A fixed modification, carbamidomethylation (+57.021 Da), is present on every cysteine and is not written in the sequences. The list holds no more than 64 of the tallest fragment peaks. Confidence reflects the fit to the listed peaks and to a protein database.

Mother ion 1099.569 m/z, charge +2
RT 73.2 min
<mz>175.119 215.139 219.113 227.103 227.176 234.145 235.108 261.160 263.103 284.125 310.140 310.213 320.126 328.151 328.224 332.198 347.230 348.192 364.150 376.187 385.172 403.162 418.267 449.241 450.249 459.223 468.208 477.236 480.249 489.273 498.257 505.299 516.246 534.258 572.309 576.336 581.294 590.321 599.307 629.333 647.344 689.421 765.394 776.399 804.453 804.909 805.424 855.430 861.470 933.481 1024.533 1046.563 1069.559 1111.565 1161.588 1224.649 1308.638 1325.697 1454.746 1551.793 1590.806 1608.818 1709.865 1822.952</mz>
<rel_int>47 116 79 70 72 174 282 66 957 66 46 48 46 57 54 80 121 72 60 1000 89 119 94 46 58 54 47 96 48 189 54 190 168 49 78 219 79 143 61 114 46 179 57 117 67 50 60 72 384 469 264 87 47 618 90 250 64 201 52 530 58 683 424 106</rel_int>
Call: DFILTGPETLSYGDIASALSK, 0.99
Chemical formula: C99H156N22O34
Theoretical neutral mass: 2197.1154 Da
Share of listed intensity explained: 81%
Cleavages seen: 18 of 20
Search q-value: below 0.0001
Protein match: NAD(P)H-binding protein (GPY51_03960, A0A6L9JNQ2)
Protein's organism: Photorhabdus laumondii
Precursor neutral mass: 2197.123 Da
Interpreted peaks: int(LT) (215.139) | int(PE) (227.103) | int(IL) (227.176) | y2 (234.145) | a2 (235.108) | int(FI) (261.160) | b2 (263.103) | int(GPE) (284.125) | int(PET-H2O) (310.140) | int(ILT-H2O) (310.213) | int(PET) (328.151) | int(ILT) (328.224) | y3 (347.230) | a3 (348.192) | b3 (376.187) | int(TGPE) (385.172) | y4 (418.267) | b4 (489.273) | y5 (505.299) | b5-H2O (572.309) | y6 (576.336) | b5 (590.321) | b6-H2O (629.333) | b6 (647.344) | y7 (689.421) | y15++ (776.399) | y8 (804.453) | y16++ (804.909) | y16++ 13C (805.424) | y17++ (855.430) | y9 (861.470) | y10 (1024.533) | b10-H2O (1069.559) | y11 (1111.565) | y12 (1224.649) | y13 (1325.697) | y14 (1454.746) | y15 (1551.793) | y16-H2O (1590.806) | y16 (1608.818) | y17 (1709.865) | y18 (1822.952)

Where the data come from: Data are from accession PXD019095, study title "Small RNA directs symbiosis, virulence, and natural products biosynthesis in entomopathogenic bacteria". organism=Photorhabdus laumondii. The protein sample was treated with trypsin for digestion. Tandem mass spectra were obtained on Q Exactive.